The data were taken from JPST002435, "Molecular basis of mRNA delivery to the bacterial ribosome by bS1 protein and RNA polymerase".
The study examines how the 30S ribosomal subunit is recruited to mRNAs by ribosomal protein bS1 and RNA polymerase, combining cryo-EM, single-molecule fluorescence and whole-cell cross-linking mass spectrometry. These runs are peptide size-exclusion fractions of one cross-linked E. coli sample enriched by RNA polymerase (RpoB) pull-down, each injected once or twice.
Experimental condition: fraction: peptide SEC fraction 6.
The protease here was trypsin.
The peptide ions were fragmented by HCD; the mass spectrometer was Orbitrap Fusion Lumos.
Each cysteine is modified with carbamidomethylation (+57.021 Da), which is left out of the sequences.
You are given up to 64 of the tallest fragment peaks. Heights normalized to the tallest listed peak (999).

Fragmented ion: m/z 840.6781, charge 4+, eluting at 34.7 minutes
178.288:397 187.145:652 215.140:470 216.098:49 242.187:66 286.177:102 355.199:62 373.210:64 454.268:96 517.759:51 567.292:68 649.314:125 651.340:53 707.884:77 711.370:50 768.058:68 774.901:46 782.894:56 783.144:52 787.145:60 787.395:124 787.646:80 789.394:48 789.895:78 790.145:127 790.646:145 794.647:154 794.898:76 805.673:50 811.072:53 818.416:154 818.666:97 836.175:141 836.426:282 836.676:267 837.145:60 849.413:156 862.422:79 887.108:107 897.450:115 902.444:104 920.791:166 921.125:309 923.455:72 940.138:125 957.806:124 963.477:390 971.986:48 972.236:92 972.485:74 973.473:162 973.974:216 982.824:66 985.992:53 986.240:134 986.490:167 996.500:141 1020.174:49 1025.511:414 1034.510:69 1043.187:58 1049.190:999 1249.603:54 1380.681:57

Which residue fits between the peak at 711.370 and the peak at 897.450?
The gap equals 186.080 and corresponds to tryptophan (W), which has a residue mass of 186.079.

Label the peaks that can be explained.
a2 187.145
b2 215.140
b3 286.177
b4-H2O 355.199
b4 373.210
b5-H2O 454.268
y8++ 517.759
y9++ 567.292
y17+++ 649.314
b12++ 651.340
b13++ 707.884
y6 711.370
y20+++ 768.058
y28++++ 787.145
y28++++ iso1 787.395
y28++++ iso2 787.646
y21+++ 811.072
prec-H2O++++ 836.175
prec-NH3++++ 836.426
prec-NH3++++ iso1 836.676
y22+++ 849.413
y23+++ 887.108
y7 897.450
y24+++ 920.791
y24+++ iso1 921.125
y25+++ 963.477
y17++ 973.473
y17++ iso1 973.974
y26+++ 996.500
y27+++ 1025.511
y8 1034.510
y28+++ 1049.190
y24++ 1380.681

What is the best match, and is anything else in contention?
#1 TLASVQTLDESRLPEGDVTVDVHWSSLNYK, probability 0.99